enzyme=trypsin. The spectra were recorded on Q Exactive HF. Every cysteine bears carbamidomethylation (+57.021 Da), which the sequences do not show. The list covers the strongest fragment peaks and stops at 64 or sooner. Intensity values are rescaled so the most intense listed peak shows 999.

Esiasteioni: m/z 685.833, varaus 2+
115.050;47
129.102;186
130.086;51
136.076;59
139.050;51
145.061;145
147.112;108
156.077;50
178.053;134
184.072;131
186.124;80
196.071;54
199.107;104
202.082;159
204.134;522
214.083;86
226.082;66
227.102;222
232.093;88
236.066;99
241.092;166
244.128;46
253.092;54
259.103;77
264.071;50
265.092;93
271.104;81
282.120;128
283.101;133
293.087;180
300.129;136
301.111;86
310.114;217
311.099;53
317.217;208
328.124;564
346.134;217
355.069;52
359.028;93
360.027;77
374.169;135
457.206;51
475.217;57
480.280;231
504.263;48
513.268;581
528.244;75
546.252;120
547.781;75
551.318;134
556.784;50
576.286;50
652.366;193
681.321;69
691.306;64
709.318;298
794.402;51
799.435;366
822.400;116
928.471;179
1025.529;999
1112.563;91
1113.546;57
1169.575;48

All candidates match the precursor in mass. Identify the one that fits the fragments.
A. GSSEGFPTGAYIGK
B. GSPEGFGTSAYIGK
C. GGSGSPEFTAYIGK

GGSGSPEFTAYIGK, option C. In terms of matched b and y ions, the counts are 7 for A, 6 for B and 17 for C.

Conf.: 0.99
Peak annotations:
| m/z | ion |
|---|---|
| 115.050 | b2 |
| 129.102 | y1-H2O |
| 130.086 | y1-NH3 |
| 136.076 | immonium Y |
| 145.061 | int(GS) |
| 147.112 | y1 |
| 184.072 | b3-H2O |
| 186.124 | y2-H2O |
| 199.107 | int(PE-CO) |
| 202.082 | b3 |
| 204.134 | y2 |
| 214.083 | int(SGS-H2O) |
| 227.102 | int(PE) |
| 232.093 | int(SGS) |
| 241.092 | b4-H2O |
| 259.103 | b4 |
| 317.217 | y3 |
| 328.124 | b5-H2O |
| 346.134 | b5 |
| 374.169 | int(PEF) |
| 475.217 | int(PEFT) |
| 480.280 | y4 |
| 504.263 | y9-H2O++ |
| 513.268 | y9++ |
| 546.252 | int(PEFTA) |
| 547.781 | y10-H2O++ |
| 551.318 | y5 |
| 556.784 | y10++ |
| 576.286 | y11-H2O++ |
| 652.366 | y6 |
| 709.318 | int(PEFTAY) |
| 799.435 | y7 |
| 928.471 | y8 |
| 1025.529 | y9 |
| 1112.563 | y10 |
| 1169.575 | y11 |